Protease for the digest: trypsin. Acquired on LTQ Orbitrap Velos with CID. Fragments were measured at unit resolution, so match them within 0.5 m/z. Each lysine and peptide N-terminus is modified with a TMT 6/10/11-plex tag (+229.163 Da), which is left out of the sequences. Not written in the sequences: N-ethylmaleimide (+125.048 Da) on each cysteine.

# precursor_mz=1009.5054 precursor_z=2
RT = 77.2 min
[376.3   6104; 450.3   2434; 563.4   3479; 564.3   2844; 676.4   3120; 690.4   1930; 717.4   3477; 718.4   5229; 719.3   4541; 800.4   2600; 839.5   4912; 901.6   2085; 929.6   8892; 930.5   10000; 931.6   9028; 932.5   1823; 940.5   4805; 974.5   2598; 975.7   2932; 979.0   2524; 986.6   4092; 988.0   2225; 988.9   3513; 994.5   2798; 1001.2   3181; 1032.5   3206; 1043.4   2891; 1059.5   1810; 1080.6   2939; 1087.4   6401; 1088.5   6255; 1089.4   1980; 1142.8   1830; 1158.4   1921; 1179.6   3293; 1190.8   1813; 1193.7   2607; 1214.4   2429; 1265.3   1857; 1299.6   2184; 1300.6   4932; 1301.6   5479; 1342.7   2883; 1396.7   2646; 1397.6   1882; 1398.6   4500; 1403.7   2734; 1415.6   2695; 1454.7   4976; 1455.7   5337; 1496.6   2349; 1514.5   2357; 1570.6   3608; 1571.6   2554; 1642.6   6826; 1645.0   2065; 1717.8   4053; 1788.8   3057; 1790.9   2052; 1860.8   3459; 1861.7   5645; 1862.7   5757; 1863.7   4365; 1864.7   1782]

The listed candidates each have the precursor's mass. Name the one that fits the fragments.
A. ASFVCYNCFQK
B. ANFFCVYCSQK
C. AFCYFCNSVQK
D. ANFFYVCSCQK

Choice C, AFCYFCNSVQK.

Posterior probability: 99%
Assigned peaks:
  376.3 y(1)
  690.4 y(4)
  1032.5 y(6)
  1179.6 y(7)
  1342.7 y(8)
  1570.6 y(9)
  1717.8 y(10)
  676.4 b(3)
  839.5 b(4)
  986.6 b(5)
  1214.4 b(6)
  1415.6 b(8)
  1514.5 b(9)
  1642.6 b(10)
  1496.6 b(9)-H2O
  1571.6 y(9) 13C